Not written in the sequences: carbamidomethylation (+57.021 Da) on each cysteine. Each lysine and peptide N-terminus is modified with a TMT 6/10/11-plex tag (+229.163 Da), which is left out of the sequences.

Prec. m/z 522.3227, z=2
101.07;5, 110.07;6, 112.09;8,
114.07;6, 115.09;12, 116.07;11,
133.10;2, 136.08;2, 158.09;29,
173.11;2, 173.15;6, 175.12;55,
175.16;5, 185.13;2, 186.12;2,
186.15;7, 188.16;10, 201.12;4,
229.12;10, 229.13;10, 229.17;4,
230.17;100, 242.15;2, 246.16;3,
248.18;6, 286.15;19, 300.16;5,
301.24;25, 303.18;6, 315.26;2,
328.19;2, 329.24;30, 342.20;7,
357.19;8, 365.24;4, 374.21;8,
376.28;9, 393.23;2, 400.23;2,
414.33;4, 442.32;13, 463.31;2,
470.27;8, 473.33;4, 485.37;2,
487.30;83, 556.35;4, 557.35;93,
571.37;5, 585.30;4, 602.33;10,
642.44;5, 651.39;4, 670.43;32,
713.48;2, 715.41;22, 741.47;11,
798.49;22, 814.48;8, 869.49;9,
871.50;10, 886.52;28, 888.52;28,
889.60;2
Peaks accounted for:
  175.12 y1
  246.16 y2
  303.18 y3
  374.21 y4
  487.30 y5
  602.33 y6
  715.41 y7
  329.24 b1
  442.32 b2
  557.35 b3
  670.43 b4
  741.47 b5
  798.49 b6
  158.09 y1-NH3
  229.13 y2-NH3
  286.15 y3-NH3
  357.19 y4-NH3
  470.27 y5-NH3
  585.30 y6-NH3
  301.24 a1
  414.33 a2
  642.44 a4
  713.48 a5
  185.13 internal-LA
  201.12 internal-ID-CO
  229.12 internal-ID
  242.15 internal-LAG
  300.16 internal-DLA
  342.20 internal-IDL
  112.09 Imm-R-NH3
  230.17 tag ion
Potential peptides:
* VIDLAGAR [99%]
Modifications: only the fixed ones; Formula: C43[13C]4H83N12[15N]O13; Theoretical neutral mass: 1042.6338 Da; Bonds covered: 7 of 7; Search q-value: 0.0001; Source protein: Pleckstrin homology-like domain-containing protein (si:ch73-111k22.3, A0AB13A8I9); Residues: 58-65; Species: Danio rerio; Observed mass: 1042.631 Da; Stretches of unproven order: none

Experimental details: The sample is from Danio rerio. Sample conditions: material: testis; time: 21 days exposure. Proteins were cut into peptides with trypsin. Analysis was carried out on Q Exactive.